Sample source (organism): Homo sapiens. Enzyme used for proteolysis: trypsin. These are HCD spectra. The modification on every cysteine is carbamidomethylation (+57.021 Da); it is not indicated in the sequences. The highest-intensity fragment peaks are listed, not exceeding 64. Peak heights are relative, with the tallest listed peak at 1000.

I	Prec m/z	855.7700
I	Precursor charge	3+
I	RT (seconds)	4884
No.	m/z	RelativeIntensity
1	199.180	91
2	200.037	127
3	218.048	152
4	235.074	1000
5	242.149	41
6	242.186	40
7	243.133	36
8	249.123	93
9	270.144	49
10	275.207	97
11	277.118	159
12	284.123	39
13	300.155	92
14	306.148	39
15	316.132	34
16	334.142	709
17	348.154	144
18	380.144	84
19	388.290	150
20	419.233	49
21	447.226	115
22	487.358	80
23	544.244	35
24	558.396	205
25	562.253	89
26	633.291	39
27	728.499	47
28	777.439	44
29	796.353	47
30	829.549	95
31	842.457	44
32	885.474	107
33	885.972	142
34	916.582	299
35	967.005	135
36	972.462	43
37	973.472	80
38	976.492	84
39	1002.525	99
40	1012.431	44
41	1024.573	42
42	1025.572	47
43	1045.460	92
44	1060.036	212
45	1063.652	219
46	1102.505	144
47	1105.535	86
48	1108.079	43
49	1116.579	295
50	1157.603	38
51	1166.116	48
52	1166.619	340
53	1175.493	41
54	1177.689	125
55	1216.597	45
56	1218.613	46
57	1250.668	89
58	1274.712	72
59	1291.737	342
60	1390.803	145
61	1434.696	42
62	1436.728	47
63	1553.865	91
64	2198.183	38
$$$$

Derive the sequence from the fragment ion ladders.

With m/z 855.7700 and charge 3+, the precursor has a neutral mass of 2564.288 Da.

y series read C-terminus first; origin at water plus a proton (19.018):
y2 275.207: +256.189 = perhaps K + K
y3 388.290: +113.083 = L/I
y4 487.358: +99.068 = V
y5 558.396: +71.038 = A
y7 728.499: +170.103 = a gap that may be A + V, or G + L/I (this step gives no order)
y8 829.549: +101.050 = T
y9 916.582: +87.033 = S
y10 1063.652: +147.070 = F
y11 1177.689: +114.037 = N
y12 1291.737: +114.048 = N
y13 1390.803: +99.066 = V
y14 1553.865: +163.062 = Y
Intact peptide (MH+) less the final y ion: 1011.43 = a gap, not read here

b-ion ladder, read starting at the N-terminus, from a single proton (1.007):
b2 235.074: +234.067 = a gap that may be M(+15.99) + S (this step gives no order)
b3 334.142: +99.068 = V
b4 447.226: +113.084 = L/I
b5 562.253: +115.027 = D
b6 633.291: +71.038 = A
b7 796.353: +163.062 = Y
b9 1012.431: +216.078 = a gap that may be D + T, or E + S (this step gives no order)
b10 1175.493: +163.062 = Y

From these steps alone: (234.067 Da)VLDAY(216.078 Da)YVNNFST(170.103 Da)AVL(256.189 Da). L is written for L/I.

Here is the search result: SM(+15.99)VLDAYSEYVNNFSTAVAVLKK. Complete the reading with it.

The gap of 234.067 is SM(+15.99), calculated 234.067.
The gap of 216.078 is SE, calculated 216.075.
The gap of 170.103 is AV, calculated 170.106.
The gap of 256.189 is KK, calculated 256.190.
Total: 2564.283 Da calculated, 2564.288 Da from the precursor.

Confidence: high
Fragment annotation: 235.074 (b(2)), 242.149 (internal-AVA), 242.186 (internal-LK), 270.144 (b(3)-CH4SO), 275.207 (y(2)), 300.155 (internal-LDA), 306.148 (a(3)), 316.132 (b(3)-H2O), 334.142 (b(3)), 380.144 (internal-YSE), 388.290 (y(3)), 419.233 (a(4)), 447.226 (b(4)), 487.358 (y(4)), 544.244 (b(5)-H2O), 558.396 (y(5)), 562.253 (b(5)), 633.291 (b(6)), 728.499 (y(7)), 777.439 (y(14)²⁺), 796.353 (b(7)), 829.549 (y(8)), 885.474 (y(16)²⁺), 885.972 (y(16)²⁺+i), 916.582 (y(9)), 967.005 (y(17)²⁺), 1002.525 (y(18)²⁺), 1012.431 (b(9)), 1060.036 (y(19)²⁺), 1063.652 (y(10)), 1116.579 (y(20)²⁺), 1157.603 (y(21)-NH3²⁺), 1166.116 (y(21)²⁺), 1175.493 (b(10)), 1177.689 (y(11)), 1274.712 (y(12)-NH3), 1291.737 (y(12)), 1390.803 (y(13)), 1553.865 (y(14))